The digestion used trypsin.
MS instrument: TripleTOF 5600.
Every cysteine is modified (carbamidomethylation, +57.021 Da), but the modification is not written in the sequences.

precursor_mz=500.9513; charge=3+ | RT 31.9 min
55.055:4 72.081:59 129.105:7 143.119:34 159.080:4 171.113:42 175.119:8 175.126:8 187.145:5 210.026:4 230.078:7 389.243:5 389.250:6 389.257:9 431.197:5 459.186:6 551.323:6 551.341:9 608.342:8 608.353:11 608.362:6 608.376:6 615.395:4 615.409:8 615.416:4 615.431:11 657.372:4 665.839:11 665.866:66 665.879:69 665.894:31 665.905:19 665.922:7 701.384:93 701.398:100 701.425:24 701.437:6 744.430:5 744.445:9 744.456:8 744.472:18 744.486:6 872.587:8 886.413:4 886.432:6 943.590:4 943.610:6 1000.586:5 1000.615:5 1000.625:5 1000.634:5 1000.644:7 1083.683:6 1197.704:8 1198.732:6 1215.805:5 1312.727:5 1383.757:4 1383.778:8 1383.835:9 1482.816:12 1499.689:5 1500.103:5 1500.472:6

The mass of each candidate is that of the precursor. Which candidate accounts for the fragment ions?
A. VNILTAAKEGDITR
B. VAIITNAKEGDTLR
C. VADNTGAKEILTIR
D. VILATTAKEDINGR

Candidate C, VADNTGAKEILTIR. Matched b and y ions: 3 for A, 5 for B, 12 for C and 2 for D.

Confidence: 99%
What each peak is: 72.081 [Imm-V]; 143.119 [a2]; 171.113 [b2]; 175.119 [y1]; 230.078 [int DN]; 389.250 [y3]; 551.341 [y10++]; 608.353 [y11++]; 615.416 [y5]; 665.866 [y12++]; 701.384 [y13++]; 744.456 [y6]; 886.432 [b9]; 943.590 [y8]; 1000.615 [y9]; 1197.704 [y11-H2O]; 1312.727 [y12-H2O]; 1383.757 [y13-H2O]